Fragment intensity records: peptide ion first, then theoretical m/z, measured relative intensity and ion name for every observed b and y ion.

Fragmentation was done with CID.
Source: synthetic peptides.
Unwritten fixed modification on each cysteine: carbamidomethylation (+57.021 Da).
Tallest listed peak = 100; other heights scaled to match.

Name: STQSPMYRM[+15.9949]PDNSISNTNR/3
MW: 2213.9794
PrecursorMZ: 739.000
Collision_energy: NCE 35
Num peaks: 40
289.162 1 y2
296.146 1 y5++
317.146 2 b3
352.688 1 y6++
390.210 5 y3
396.204 2 y7++
404.178 11 b4
453.225 1 y8++
476.221 3 b8++
501.230 3 b5
504.252 3 y4
549.739 3 b9++
559.265 9 y10++
591.284 23 y5
598.265 4 b10++
632.271 12 b6
632.783 12 y11++
655.779 10 b11++
704.369 15 y6
710.833 21 y12++
712.800 18 b12++
756.316 4 b13++
791.401 7 y7
792.365 11 y13++
795.334 7 b7
812.858 7 b14++
856.374 14 b15++
857.885 7 y14++
905.444 6 y8
906.412 100 y15++
913.396 2 b16++
949.928 65 y16++
951.435 3 b8
1013.957 9 y17++
1020.941 3 b18++
1098.471 6 b9
1117.523 4 y10
1195.523 1 b10
1264.559 1 y11
1310.550 1 b11

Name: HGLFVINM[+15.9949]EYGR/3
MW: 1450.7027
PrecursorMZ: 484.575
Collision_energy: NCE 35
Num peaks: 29
175.119 4 y1
195.088 1 b2
198.106 1 y3++
228.124 4 b4++
232.140 13 y2
277.658 5 b5++
308.172 1 b3
334.200 20 b6++
336.145 15 y5++
391.221 15 b7++
393.166 77 y6++
395.204 32 y3
449.708 40 y7++
455.240 19 b4
464.739 59 b8++
524.246 30 y4
529.260 17 b9++
554.309 100 b5
610.792 9 b10++
629.318 1 y10++
639.303 4 b11++
657.829 3 y11++
667.393 54 b6
671.282 21 y5
781.436 11 b7
785.325 38 y6
898.409 2 y7
928.471 1 b8
1057.514 2 b9

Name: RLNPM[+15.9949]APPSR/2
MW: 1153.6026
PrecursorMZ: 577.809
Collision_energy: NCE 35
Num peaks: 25
175.119 25 y1
262.151 5 y2
264.150 2 y5++
270.192 13 b2
314.665 5 b5++
350.184 7 b6++
359.204 5 y3
384.235 43 b3
386.195 12 y7++
398.710 5 b7++
443.216 6 y8++
447.237 5 b8++
456.257 53 y4
481.288 6 b4
490.753 8 b9++
527.294 38 y5
628.324 25 b5
674.329 5 y6
699.361 100 b6
771.382 30 y7
796.413 7 b7
885.425 14 y8
893.466 5 b8
980.498 53 b9
998.509 35 y9

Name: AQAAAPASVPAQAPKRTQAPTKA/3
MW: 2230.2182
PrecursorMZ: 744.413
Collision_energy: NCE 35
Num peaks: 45
218.150 1 y2
244.147 1 y5++
271.140 2 b3
308.177 1 y6++
342.177 2 b4
413.214 6 b5
416.250 1 y4
436.751 1 y8++
487.287 1 y5
510.267 1 b6
549.325 1 y10++
581.304 1 b7
584.844 1 y11++
615.346 1 y6
648.873 1 y12++
668.336 1 b8
680.373 1 b15++
684.391 1 y13++
716.394 1 y7
732.918 2 y14++
758.423 1 b16++
767.405 1 b9
782.452 1 y15++
808.947 1 b17++
825.968 2 y16++
861.487 1 y17++
864.457 1 b10
872.495 1 y8
908.495 1 b19++
910.013 100 y18++
935.495 1 b11
945.531 20 y19++
957.021 1 b20++
981.050 15 y20++
1000.590 1 y9
1007.545 1 b21++
1016.569 30 y21++
1063.553 1 b12
1080.598 1 y22++
1097.643 1 y10
1134.590 1 b13
1168.680 1 y11
1296.738 1 y12
1464.828 1 y14
1616.887 1 b17

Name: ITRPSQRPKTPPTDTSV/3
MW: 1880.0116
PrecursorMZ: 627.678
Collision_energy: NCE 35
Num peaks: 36
186.124 1 b3++
205.118 8 y2
215.139 1 b2
278.166 2 b5++
306.166 3 y3
342.195 3 b6++
371.240 5 b3
420.246 6 b7++
421.193 6 y4
468.293 2 b4
473.248 2 y9++
521.774 3 y10++
522.241 6 y5
532.820 12 b9++
555.325 5 b5
583.344 100 b10++
619.293 34 y6
663.854 3 y12++
680.396 4 b12++
683.383 1 b6
707.370 1 y13++
716.346 14 y7
730.920 16 b13++
755.897 7 y14++
788.434 75 b14++
833.947 2 y15++
838.958 57 b15++
839.485 57 b7
882.474 24 b16++
884.471 2 y16++
936.537 1 b8
945.489 1 y9
1042.542 1 y10
1198.643 1 y11
1262.733 1 b11
1510.786 1 y14

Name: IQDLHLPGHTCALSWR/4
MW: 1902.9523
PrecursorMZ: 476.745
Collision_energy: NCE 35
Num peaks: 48
175.119 1 y1
181.103 1 y2++
224.619 1 y3++
242.150 5 b2
281.161 1 y4++
304.164 11 b5++
337.851 1 b9+++
344.168 1 y8+++
357.177 11 b3
360.706 18 b6++
361.198 18 y2
363.175 1 y9+++
371.533 1 b10+++
395.526 6 y10+++
396.695 2 y6++
409.232 1 b7++
424.877 3 b11+++
447.219 7 y7++
448.230 11 y3
448.556 11 b12+++
486.250 1 b13+++
506.272 6 b9++
515.748 3 y8++
544.259 2 y9++
561.314 4 y4
577.287 1 b15+++
592.785 100 y10++
597.630 46 y15+++
607.320 17 b5
632.352 5 y5
636.811 1 b11++
649.327 17 y11++
672.330 6 b12++
717.857 2 y12++
720.404 2 b6
728.872 1 b13++
772.388 1 b14++
774.399 1 y13++
792.382 2 y6
817.457 1 b7
865.428 1 b15++
874.478 1 b8
893.430 1 y7
1011.537 1 b9
1030.489 1 y8
1087.510 1 y9
1184.563 1 y10
1297.647 1 y11

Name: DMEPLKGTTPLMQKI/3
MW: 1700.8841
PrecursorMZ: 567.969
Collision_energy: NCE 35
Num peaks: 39
247.075 13 b2
260.152 6 y4++
260.197 6 y2
357.678 4 b6++
365.220 46 y6++
376.117 16 b3
386.189 2 b7++
388.255 5 y3
415.744 7 y7++
436.713 13 b8++
466.268 2 y8++
473.170 4 b4
487.237 12 b9++
519.296 19 y4
535.763 24 b10++
558.826 46 y10++
586.254 3 b5
592.305 8 b11++
615.368 4 y11++
632.380 9 y5
657.825 6 b12++
663.894 100 y12++
714.349 12 b6
721.855 12 b13++
728.416 83 y13++
729.433 60 y6
771.371 2 b7
785.902 29 b14++
793.936 3 y14++
830.480 3 y7
872.418 6 b8
931.528 1 y8
973.466 21 b9
988.550 1 y9
1070.519 1 b10
1116.645 1 y10
1183.603 1 b11
1314.643 1 b12
1442.702 1 b13

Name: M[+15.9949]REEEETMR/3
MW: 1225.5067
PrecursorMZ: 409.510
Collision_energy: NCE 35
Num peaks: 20
175.119 31 y1
204.107 2 y3++
217.097 4 b3++
268.628 6 y4++
281.618 7 b4++
304.144 7 b2
306.159 21 y2
333.150 24 y5++
346.139 21 b5++
397.671 100 y6++
433.186 3 b3
461.185 8 b7++
462.192 3 y7++
526.705 19 b8++
536.250 23 y4
562.229 10 b4
665.292 4 y5
691.272 10 b5
820.314 1 b6
921.362 1 b7

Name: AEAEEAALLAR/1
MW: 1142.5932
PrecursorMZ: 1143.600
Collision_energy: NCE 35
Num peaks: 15
359.240 1 y3
401.167 2 b4
472.324 4 y4
530.209 2 b5
543.361 5 y5
601.246 4 b6
614.398 36 y6
672.284 9 b7
743.441 36 y7
785.368 11 b8
872.484 3 y8
898.452 5 b9
943.521 100 y9
969.489 2 b10
1072.563 2 y10

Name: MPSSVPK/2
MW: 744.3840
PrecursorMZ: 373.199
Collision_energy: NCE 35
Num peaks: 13
147.113 2 y1
229.101 7 b2
244.166 7 y2
259.153 2 y5++
307.679 50 y6++
316.133 3 b3
343.234 3 y3
403.165 2 b4
430.266 4 y4
502.233 5 b5
517.298 27 y5
599.286 2 b6
614.351 100 y6

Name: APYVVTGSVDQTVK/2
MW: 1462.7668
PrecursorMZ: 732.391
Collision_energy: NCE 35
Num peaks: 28
246.181 1 y2
332.160 12 b3
347.229 3 y3
417.222 1 y8++
431.229 29 b4
475.287 8 y4
517.280 2 y10++
530.297 24 b5
566.814 1 y11++
590.314 14 y5
631.345 14 b6
648.346 5 y12++
688.366 8 b7
689.383 11 y6
696.872 12 y13++
775.398 2 b8
776.415 19 y7
833.436 71 y8
874.467 3 b9
934.484 100 y9
989.494 8 b10
1033.552 77 y10
1117.552 3 b11
1132.621 20 y11
1218.600 2 b12
1295.684 7 y12
1317.668 5 b13
1392.737 1 y13